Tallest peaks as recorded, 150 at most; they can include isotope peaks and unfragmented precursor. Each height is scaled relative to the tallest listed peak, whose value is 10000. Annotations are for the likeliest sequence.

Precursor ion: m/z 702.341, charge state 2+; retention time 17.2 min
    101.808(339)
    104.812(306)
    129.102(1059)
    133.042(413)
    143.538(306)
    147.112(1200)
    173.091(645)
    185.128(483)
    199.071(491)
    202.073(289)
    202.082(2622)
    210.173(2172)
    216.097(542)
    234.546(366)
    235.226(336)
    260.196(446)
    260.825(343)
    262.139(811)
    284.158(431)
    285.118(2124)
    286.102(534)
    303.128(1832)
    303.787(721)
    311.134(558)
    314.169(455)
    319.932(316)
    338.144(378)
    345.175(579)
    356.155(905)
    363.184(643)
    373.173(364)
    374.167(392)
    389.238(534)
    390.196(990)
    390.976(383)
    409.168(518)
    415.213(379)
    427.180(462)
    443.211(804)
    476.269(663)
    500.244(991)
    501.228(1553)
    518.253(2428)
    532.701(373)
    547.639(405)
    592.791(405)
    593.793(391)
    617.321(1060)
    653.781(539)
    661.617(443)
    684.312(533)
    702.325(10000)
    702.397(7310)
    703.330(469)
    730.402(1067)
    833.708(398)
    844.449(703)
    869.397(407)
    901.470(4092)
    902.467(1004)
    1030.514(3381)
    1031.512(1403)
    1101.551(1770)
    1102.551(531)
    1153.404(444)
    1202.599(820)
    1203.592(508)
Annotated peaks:
y1 +K	147.112
y2 +D	262.139
y3 +Q	390.196
y4 +Q	518.253
y5 +V	617.321
y6 +L	730.402
y7 +N	844.449
y8 +G	901.470
y9 +E	1030.514
y10 +A	1101.551
y11 +T	1202.599
b2 +SN	202.082
b3 +T	303.128
b4 +A	374.167
y1-H2O	129.102
y3-NH3	373.173
y4-H2O	500.244
y4-NH3	501.228
y11-H2O^2	592.791
b3-H2O	285.118
b3-NH3	286.102
b4-H2O	356.155
b9-NH3	869.397
int(TA)	173.091
int(NT)	216.097
y8 13C	902.467
y9 13C	1031.512
y10 13C	1102.551
y11 13C	1203.592
First choice: SNTAEGNLVQQDK
Estimated confidence: 0.99
Also possible: none found
Elemental formula: C56H94N18O24
Share of listed intensity explained: 51%
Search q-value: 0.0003
Stretches of unproven order: S1-N2

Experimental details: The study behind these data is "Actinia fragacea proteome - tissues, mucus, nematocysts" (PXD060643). The biological source of the sample is Actinia fragacea. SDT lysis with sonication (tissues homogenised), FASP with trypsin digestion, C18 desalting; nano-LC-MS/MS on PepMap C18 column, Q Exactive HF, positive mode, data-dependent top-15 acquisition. The protease used was trypsin. MS instrument: Q Exactive HF | fragmentation: HCD.